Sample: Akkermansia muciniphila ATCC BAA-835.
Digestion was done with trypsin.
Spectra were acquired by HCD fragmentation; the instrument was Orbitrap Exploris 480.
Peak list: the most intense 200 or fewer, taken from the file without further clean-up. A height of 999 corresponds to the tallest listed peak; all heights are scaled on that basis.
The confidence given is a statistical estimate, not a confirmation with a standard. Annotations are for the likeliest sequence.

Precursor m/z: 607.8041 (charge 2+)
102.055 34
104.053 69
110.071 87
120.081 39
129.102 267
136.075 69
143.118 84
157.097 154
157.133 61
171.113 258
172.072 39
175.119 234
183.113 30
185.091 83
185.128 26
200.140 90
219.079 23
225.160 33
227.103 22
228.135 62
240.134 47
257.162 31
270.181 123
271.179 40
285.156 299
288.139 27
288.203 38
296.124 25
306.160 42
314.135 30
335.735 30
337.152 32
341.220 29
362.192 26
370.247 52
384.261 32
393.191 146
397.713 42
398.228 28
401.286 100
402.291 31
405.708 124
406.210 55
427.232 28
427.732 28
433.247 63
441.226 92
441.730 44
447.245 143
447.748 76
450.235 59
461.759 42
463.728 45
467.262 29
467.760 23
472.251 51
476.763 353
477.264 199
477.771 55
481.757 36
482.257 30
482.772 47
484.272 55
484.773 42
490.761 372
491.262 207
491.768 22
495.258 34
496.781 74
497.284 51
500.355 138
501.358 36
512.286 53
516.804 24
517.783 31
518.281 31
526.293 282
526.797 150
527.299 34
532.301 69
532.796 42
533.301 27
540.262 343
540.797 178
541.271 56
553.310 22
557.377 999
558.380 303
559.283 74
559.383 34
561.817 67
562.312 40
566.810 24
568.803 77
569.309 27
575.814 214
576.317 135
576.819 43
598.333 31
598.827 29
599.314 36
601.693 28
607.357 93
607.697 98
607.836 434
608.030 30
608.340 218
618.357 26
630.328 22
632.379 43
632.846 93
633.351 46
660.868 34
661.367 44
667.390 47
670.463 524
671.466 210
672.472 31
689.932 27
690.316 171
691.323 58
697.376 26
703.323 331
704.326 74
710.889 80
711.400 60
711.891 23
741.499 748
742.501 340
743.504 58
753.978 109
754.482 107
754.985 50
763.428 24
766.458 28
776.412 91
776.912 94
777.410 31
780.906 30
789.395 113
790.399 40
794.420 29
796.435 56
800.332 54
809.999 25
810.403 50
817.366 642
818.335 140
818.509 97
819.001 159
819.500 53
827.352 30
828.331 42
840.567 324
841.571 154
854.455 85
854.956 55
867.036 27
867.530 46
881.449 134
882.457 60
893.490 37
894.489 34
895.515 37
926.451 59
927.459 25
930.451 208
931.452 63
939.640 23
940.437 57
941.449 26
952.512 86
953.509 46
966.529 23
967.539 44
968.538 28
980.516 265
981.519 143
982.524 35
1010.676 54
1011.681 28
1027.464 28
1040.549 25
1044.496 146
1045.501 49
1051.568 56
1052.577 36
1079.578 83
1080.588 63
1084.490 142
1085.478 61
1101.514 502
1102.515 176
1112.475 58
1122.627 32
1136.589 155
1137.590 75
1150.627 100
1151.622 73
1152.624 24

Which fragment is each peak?
y1+ +R = 175.119; y2+ +M = 306.160; y3+ +S = 393.191; y4+ +F = 540.262; y5+ +Y = 703.323; y6+ +N = 817.366; y7+ +L = 930.451; y8+ +N = 1044.496; y9+ +G = 1101.514; b2+ +IG = 171.113; b3+ +N = 285.156; b5+ +LN = 512.286; y6-NH3+ = 800.332; y8-NH3+ = 1027.464; y9-NH3+ = 1084.490; b5-NH3+ = 495.258; a2+ = 143.118; a3+ = 257.162; immonium M = 104.053; immonium F = 120.081; immonium Y = 136.075; y5+ isotope = 704.326; y7+ isotope = 931.452; y8+ isotope = 1045.501; y9+ isotope = 1102.515

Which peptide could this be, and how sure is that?
IGNLNYFSMR
Confidence: 99%
Another precursor seems to contribute: SPEKRPDAVVALGVILR/3 at m/z 607.36, with b2+ = 185.091; y2+ = 288.203; b3+ = 314.135; y3+ = 401.286; y4+ = 500.355; y5+ = 557.377; b5+ = 598.333; y6+ = 670.463; y7+ = 741.499; y8+ = 840.567; b8+ = 881.449; y9+ = 939.640; b9+ = 980.516; y10+ = 1010.676; b10+ = 1079.578; b11+ = 1150.627